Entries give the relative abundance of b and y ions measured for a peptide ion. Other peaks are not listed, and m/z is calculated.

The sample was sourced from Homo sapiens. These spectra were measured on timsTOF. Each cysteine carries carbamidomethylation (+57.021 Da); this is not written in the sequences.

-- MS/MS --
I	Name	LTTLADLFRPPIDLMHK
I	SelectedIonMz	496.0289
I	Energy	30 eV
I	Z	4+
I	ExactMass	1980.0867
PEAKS
415.212,7 [y3]
429.271,34 [b4]
528.296,50 [y4]
627.345,37 [y10²⁺]
643.323,18 [y5]
683.887,55 [y11²⁺]
741.400,42 [y12²⁺]
776.919,48 [y13²⁺]
833.461,22 [y14²⁺]
853.460,18 [y7]
883.985,100 [y15²⁺]
1253.682,39 [y10]

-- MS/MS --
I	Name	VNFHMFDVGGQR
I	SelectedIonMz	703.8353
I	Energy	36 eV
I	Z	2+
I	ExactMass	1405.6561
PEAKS
360.199,58 [y3]
361.187,42 [b3]
417.220,56 [y4]
498.246,49 [b4]
516.289,100 [y5]
629.286,65 [b5]
631.316,37 [y6]
776.355,48 [b6]
778.384,48 [y7]
891.382,47 [b7]
909.425,68 [y8]
990.450,25 [b8]
1046.484,31 [y9]
1047.472,26 [b9]
1193.552,14 [y10]

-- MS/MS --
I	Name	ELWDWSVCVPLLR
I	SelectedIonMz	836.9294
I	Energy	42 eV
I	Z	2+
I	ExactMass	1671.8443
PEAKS
243.134,71 [b2]
429.213,76 [b3]
498.340,48 [y4]
544.240,72 [b4]
730.320,49 [b5]
757.439,68 [y6]
856.507,100 [y7]
943.539,37 [y8]
1076.451,38 [b8]

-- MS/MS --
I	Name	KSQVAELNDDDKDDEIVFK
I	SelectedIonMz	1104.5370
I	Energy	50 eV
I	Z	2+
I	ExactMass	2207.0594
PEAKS
294.181,40 [y2]
443.261,53 [b4]
506.334,63 [y4]
635.376,89 [y5]
643.341,100 [b6]
750.403,40 [y6]
756.425,9 [b7]

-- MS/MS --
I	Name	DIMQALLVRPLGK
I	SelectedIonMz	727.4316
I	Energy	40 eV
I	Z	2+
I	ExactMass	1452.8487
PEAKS
229.118,29 [b2]
317.218,21 [y3]
360.159,48 [b3]
414.271,29 [y4]
488.217,22 [b4]
559.254,28 [b5]
570.372,46 [y5]
669.441,84 [y6]
672.339,47 [b6]
782.525,84 [y7]
785.423,20 [b7]
884.491,12 [b8]
895.609,100 [y8]
966.646,59 [y9]
1040.592,30 [b9]
1094.704,37 [y10]
1225.745,16 [y11]

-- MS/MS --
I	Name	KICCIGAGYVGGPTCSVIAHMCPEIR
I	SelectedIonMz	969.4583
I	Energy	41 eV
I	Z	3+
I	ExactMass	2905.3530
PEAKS
288.203,70 [y2]
471.718,66 [y7²⁺]
674.329,40 [y5]
860.412,48 [b8]
947.455,45 [b18²⁺]
982.973,57 [b19²⁺]
1116.522,100 [y21²⁺]
1117.023,41 [b21²⁺]
1333.094,46 [y24²⁺]

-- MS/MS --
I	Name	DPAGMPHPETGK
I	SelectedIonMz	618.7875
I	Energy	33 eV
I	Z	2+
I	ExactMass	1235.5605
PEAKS
434.225,72 [y4]
472.186,62 [b5]
531.277,88 [y5]
706.298,23 [b7]
765.389,66 [y7]
896.429,72 [y8]
953.451,100 [y9]
1024.488,41 [y10]

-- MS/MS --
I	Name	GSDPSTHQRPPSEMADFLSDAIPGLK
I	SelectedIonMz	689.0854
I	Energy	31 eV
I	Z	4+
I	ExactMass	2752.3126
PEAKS
414.271,100 [y4]
527.355,55 [y5]
598.392,19 [y6]
682.279,48 [b7]
688.813,37 [b13²⁺]
713.419,30 [y7]
800.451,70 [y8]
810.338,19 [b8]
847.365,64 [b16²⁺]
913.535,51 [y9]
920.900,73 [b17²⁺]
977.442,41 [b18²⁺]
1078.471,35 [b20²⁺]
1113.990,22 [b21²⁺]

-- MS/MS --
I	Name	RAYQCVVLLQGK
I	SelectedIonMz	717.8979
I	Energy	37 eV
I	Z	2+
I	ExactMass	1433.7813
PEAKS
332.193,50 [y3]
445.277,100 [y4]
519.267,41 [b4]
679.298,88 [b5]
778.366,51 [b6]
877.435,27 [b7]
990.519,34 [b8]
1103.603,27 [b9]
1231.662,46 [b10]
1288.683,47 [b11]

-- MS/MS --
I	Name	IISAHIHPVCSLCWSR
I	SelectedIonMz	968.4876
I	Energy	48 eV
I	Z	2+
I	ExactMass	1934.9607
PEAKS
522.303,50 [b5]
608.261,8 [y4]
635.388,93 [b6]
721.345,18 [y5]
772.446,100 [b7]
808.377,21 [y6]
968.568,25 [b9]
1067.476,43 [y8]
1164.529,74 [y9]
1301.588,58 [y10]
1414.672,20 [y11]